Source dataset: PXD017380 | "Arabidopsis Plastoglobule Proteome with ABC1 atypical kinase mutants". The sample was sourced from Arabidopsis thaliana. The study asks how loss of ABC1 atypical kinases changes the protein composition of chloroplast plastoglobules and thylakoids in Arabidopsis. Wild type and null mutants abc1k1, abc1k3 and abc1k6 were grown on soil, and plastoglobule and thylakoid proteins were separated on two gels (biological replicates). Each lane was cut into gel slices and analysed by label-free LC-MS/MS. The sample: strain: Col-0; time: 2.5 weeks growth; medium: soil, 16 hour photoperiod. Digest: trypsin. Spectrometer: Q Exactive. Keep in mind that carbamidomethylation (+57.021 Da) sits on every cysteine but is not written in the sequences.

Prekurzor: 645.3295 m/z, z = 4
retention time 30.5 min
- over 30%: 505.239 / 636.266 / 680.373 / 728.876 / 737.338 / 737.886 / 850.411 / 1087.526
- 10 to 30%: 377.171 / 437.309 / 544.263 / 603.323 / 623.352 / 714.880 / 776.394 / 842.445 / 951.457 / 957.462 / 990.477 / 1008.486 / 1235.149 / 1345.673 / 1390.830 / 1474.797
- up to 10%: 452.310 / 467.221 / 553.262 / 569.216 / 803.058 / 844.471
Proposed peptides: {"KPILLIHGEEDNNPGTLTMQSDR": 0.90}
Modified residues: none | Chemical formula: C109H180N32O38S | Calculated monoisotopic mass: 2577.2857 Da | Mass error: +1.2 ppm | Measured neutral mass: 2577.289 Da
Marked peaks:
377.171  y(3)
467.221  y(8)-H2O^2+
505.239  y(4)
544.263  y(10)-H2O^2+
553.262  y(10)^2+
623.352  b(11)^2+
636.266  y(5)
680.373  b(12)^2+
728.876  b(13)-NH3^2+
737.338  y(6)
850.411  y(7)
951.457  y(8)
990.477  y(9)-H2O
1008.486  y(9)
1087.526  y(10)-H2O